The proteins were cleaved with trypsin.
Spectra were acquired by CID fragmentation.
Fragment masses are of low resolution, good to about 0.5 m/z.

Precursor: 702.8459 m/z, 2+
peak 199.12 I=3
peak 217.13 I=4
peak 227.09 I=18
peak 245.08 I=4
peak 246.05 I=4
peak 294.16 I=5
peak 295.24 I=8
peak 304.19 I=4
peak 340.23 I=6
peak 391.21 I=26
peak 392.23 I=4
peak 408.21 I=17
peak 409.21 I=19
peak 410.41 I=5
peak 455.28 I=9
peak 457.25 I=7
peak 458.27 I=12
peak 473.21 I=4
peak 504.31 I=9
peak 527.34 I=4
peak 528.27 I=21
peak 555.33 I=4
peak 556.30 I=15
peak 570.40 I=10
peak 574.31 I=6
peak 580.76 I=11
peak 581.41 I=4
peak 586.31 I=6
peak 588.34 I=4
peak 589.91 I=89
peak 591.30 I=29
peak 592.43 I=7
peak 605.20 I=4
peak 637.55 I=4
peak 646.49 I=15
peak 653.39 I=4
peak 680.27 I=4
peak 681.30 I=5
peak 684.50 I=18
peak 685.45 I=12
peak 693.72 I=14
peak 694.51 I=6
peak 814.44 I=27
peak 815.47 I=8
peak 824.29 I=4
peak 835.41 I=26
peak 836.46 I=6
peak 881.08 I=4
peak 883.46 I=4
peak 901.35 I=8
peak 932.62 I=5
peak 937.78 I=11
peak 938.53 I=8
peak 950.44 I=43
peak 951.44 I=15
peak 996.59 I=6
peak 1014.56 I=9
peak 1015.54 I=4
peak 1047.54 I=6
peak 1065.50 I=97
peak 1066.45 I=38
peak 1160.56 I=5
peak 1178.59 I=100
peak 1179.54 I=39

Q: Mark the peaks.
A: 304.19 y2; 391.21 y3; 504.31 y4; 591.30 y5; 835.41 y7; 950.44 y8; 1065.50 y9; 1178.59 y10; 589.91 y10^2+; 646.49 y11^2+; 227.09 b2; 340.23 b3; 455.28 b4; 570.40 b5; 814.44 b7; 901.35 b8; 1014.56 b9; 574.31 y5-NH3; 409.21 y7-H2O^2+; 1047.54 y9-H2O; 1160.56 y10-H2O; 580.76 y10-H2O^2+; 681.30 b6-H2O; 883.46 b8-H2O; 996.59 b9-H2O; 199.12 a2; 693.72 prec-H2O^2+; 392.23 y3 isotope; 592.43 y5 isotope; 815.47 b7 isotope; 836.46 y7 isotope; 951.44 y8 isotope; 1015.54 b9 isotope; 1066.45 y9 isotope; 1179.54 y10 isotope

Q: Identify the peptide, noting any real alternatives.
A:
1) LLIDDEDSLSER - 99%

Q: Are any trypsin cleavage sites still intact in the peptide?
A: The peptide contains none.